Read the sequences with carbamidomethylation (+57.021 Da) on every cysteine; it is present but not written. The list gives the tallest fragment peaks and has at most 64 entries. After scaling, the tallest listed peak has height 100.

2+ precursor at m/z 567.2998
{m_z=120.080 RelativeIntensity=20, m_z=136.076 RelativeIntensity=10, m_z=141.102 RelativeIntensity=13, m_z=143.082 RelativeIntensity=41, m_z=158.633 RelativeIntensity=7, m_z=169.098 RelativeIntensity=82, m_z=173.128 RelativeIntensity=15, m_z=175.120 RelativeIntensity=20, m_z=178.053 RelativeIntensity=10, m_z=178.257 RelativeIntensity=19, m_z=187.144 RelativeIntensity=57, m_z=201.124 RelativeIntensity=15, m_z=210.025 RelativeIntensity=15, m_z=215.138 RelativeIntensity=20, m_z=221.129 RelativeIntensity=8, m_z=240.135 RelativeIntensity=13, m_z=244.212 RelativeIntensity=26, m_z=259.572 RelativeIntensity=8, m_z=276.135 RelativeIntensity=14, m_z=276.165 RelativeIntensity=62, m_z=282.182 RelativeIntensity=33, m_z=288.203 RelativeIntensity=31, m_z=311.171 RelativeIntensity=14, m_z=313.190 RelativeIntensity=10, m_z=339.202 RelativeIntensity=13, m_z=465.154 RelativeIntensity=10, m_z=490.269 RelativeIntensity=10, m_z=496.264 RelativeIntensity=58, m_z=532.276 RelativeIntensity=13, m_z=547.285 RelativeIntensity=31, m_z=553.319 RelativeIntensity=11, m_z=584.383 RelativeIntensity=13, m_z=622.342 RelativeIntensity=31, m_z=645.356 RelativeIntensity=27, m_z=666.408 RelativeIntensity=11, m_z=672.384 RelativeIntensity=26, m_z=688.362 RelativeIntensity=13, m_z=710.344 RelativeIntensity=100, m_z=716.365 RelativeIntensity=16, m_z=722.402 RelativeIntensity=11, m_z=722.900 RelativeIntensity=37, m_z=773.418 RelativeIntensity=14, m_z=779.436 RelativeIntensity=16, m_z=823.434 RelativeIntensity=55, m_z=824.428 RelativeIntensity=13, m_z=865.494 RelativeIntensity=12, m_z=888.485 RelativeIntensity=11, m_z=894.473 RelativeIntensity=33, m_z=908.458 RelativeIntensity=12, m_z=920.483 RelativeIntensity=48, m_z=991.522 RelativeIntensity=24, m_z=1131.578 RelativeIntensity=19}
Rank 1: (carb)-VPAIYGVDTR
Confidence in the match: fairly confident, 90%
Alternative assignments: none
Monoisotopic mass: 1132.5877 Da
Precursor error: -2.3 ppm
Intensity explained: 40%
Cleavages seen: 8 of 9
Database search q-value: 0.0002
Protein: Carbamoyl-phosphate synthase [ammonia], mitochondrial (Cps1, Q8C196)
Protein positions: 158-167
Precursor neutral mass: 1132.585 Da
Identified fragments:
- 136.076: Imm-Y
- 143.082: b1
- 175.120: y1
- 240.135: b2
- 276.165: y2
- 282.182: int PAI
- 311.171: b3
- 490.269: y4
- 496.264: y9++
- 547.285: y5
- 710.344: y6
- 823.434: y7
- 894.473: y8
- 991.522: y9

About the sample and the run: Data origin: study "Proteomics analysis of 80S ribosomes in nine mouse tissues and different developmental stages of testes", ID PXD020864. The biological source of the sample is Mus musculus. Experimental condition: material: liver; time: adult; extract: 80S ribosome (monosome) proteins. The protease here was trypsin. Fragmentation was carried out by HCD, with Orbitrap Fusion Lumos as the instrument.